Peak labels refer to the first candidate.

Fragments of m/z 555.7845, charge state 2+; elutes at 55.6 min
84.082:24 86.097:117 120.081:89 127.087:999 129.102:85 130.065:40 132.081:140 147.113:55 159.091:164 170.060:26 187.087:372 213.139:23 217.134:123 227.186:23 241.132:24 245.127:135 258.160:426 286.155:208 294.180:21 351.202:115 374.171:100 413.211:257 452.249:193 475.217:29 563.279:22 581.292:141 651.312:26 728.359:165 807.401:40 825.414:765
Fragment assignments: 147.113 is y(1) | 294.180 is y(2) | 351.202 is y(3) | 452.249 is y(4) | 581.292 is y(5) | 728.359 is y(6) | 825.414 is y(7) | 413.211 is y(7) 2+ | 286.155 is b(2) | 129.102 is y(1)-H2O | 563.279 is y(5)-H2O | 807.401 is y(7)-H2O | 258.160 is a(2) | 217.134 is int PF-CO | 245.127 is int PF | 374.171 is int PFE | 475.217 is int PFET | 84.082 is imm. K-NH3 | 120.081 is imm. F | 159.091 is imm. W
Peptide call: VWPFETGFK - high, 99%
Intensity explained: 64%
Bond coverage: 7 of 8
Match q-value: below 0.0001
Protein match: Molybdopterin-guanine dinucleotide biosynthesis protein A (CCNA_02098, A0A0H3C9I1)
Location: 209-217
Precursor neutral mass: 1109.554 Da
Order not shown by the fragments: V1-W2

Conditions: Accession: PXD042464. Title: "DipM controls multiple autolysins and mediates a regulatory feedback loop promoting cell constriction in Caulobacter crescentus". In terms of species, the sample is from Caulobacter vibrioides. Sample details: strain: NA1000 derivative; material: cells; extract: anti-FLAG co-immunoprecipitation after formaldehyde crosslinking. Enzymatic digestion was performed using trypsin. Acquisition details: instrument Q Exactive Plus, fragmentation HCD.